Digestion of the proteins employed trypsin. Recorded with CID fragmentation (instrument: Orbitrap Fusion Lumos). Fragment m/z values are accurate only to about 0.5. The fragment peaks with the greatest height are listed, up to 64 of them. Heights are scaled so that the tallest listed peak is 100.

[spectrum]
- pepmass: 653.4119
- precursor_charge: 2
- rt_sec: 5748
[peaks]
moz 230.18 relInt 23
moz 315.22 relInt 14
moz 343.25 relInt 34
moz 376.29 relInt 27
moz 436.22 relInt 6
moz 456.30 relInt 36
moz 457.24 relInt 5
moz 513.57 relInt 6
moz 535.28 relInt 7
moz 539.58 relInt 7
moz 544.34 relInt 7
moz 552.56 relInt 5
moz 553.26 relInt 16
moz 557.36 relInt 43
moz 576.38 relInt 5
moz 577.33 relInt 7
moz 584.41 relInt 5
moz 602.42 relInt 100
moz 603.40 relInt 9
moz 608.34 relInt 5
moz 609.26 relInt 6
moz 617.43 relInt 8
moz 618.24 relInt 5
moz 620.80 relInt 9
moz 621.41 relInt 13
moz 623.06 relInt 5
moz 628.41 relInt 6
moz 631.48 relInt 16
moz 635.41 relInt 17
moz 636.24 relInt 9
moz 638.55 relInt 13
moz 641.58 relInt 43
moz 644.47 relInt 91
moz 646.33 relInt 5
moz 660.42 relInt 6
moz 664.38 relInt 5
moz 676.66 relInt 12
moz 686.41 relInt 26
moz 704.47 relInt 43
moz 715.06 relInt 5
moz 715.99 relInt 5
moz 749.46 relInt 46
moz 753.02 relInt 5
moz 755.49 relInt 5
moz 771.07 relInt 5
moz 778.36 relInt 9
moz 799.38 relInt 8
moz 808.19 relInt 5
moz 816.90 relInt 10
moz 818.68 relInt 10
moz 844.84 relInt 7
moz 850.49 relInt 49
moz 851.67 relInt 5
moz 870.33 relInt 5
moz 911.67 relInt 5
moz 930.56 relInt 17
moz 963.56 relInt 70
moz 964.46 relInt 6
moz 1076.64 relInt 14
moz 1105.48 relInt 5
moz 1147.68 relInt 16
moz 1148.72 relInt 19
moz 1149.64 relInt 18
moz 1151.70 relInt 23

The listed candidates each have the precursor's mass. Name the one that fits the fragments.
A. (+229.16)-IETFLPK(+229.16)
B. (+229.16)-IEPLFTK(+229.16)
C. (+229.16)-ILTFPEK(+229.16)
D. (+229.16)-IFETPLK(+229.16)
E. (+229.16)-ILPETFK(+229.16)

C, namely (+229.16)-ILTFPEK(+229.16). The counts of b and y ions that match are 4 for A, 4 for B, 10 for C, 5 for D and 8 for E.

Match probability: 0.95
Interpreted peaks: a1 at 315.22, b1 at 343.25, y1 at 376.29, b2 at 456.30, b2 M+1 at 457.24, b3 at 557.36, y3-H2O at 584.41, y3 at 602.42, y3 M+1 at 603.40, parent-H2O(2+) at 644.47, b4-H2O at 686.41, b4 at 704.47, y4 at 749.46, y5 at 850.49, y5 M+1 at 851.67, b6 at 930.56, y6 at 963.56, y6 M+1 at 964.46